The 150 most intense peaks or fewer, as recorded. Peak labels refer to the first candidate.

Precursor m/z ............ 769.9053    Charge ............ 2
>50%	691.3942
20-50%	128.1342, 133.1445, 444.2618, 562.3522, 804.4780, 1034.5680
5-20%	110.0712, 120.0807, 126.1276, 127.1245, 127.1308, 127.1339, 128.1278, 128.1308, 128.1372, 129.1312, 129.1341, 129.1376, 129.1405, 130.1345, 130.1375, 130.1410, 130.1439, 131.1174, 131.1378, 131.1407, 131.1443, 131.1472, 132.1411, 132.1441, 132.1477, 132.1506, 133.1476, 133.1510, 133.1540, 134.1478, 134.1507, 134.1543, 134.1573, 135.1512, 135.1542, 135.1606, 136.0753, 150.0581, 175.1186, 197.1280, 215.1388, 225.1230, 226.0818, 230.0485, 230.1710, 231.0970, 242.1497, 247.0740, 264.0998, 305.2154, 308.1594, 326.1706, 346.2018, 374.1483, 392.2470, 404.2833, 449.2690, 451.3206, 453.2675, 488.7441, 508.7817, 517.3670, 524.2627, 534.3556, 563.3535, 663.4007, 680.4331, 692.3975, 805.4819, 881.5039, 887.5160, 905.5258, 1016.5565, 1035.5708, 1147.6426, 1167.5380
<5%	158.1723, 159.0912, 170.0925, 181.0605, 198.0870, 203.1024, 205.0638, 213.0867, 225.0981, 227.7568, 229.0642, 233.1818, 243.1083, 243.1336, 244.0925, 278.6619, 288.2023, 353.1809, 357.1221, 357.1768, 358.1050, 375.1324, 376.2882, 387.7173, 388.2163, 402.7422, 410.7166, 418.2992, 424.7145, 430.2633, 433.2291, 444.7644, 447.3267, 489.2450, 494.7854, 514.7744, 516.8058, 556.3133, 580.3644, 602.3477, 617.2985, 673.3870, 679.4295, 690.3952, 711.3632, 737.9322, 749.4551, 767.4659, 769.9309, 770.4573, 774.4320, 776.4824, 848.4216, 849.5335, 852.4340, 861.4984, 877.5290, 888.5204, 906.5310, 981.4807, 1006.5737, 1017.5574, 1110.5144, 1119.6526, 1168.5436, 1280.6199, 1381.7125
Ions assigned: 150.0581 y1, 264.0998 y2, 848.4216 y7, 392.2470 b1, 449.2690 b2, 562.3522 b3, 691.3942 b4, 804.4780 b5, 905.5258 b6, 1034.5680 b7, 1147.6426 b8, 247.0740 y2-NH3, 374.1483 y3-H2O, 375.1324 y3-NH3, 673.3870 b4-H2O, 887.5160 b6-H2O, 1016.5565 b7-H2O, 534.3556 a3, 663.4007 a4, 776.4824 a5, 877.5290 a6, 1006.5737 a7, 1119.6526 a8, 197.1280 int LT-H2O, 203.1024 int TE-CO, 213.0867 int TE-H2O, 215.1388 int LT, 225.1230 int LE-H2O, 231.0970 int TE, 242.1497 int LQ, 243.1083 int QN, 243.1336 int LE, 305.2154 whole tag, 126.1276 reporter ion, 127.1245 reporter ion, 127.1308 reporter ion, 127.1339 reporter ion, 128.1278 reporter ion, 128.1308 reporter ion, 128.1342 reporter ion, 128.1372 reporter ion, 129.1312 reporter ion, 129.1341 reporter ion, 129.1376 reporter ion, 129.1405 reporter ion, 130.1345 reporter ion, 130.1375 reporter ion, 130.1410 reporter ion, 130.1439 reporter ion, 131.1378 reporter ion, 131.1407 reporter ion, 131.1443 reporter ion, 131.1472 reporter ion, 132.1411 reporter ion, 132.1441 reporter ion, 132.1477 reporter ion, 132.1506 reporter ion, 133.1445 reporter ion, 133.1476 reporter ion, 133.1510 reporter ion, 133.1540 reporter ion, 134.1478 reporter ion, 134.1507 reporter ion, 134.1543 reporter ion, 134.1573 reporter ion, 135.1512 reporter ion, 135.1542 reporter ion, 135.1606 reporter ion, 563.3535 b3 iso1, 692.3975 b4 iso1, 805.4819 b5 iso1, 888.5204 b6-H2O iso1, 906.5310 b6 iso1, 1017.5574 b7-H2O iso1, 1035.5708 b7 iso1
Top hit: (+304.21)-SGLELTELQNM
Match probability: 99%
PTMs: a TMTpro tag on the N-terminus
Elemental formula: C59[13C]7H112N14[15N]2O23S
Monoisotopic mass: 1537.7982 Da
Mass error: -1.4 ppm
Explained intensity: 73%
Protein: Sodium-coupled neutral amino acid symporter 1 (SLC38A1, Q9H2H9)
Location: 6-16
Species: Homo sapiens
Precursor neutral mass: 1537.796 Da

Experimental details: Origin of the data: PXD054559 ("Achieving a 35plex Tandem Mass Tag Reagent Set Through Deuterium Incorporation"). Source organism: Homo sapiens. Sample details: material: cells. Protease: trypsin. How were the ions fragmented? By HCD.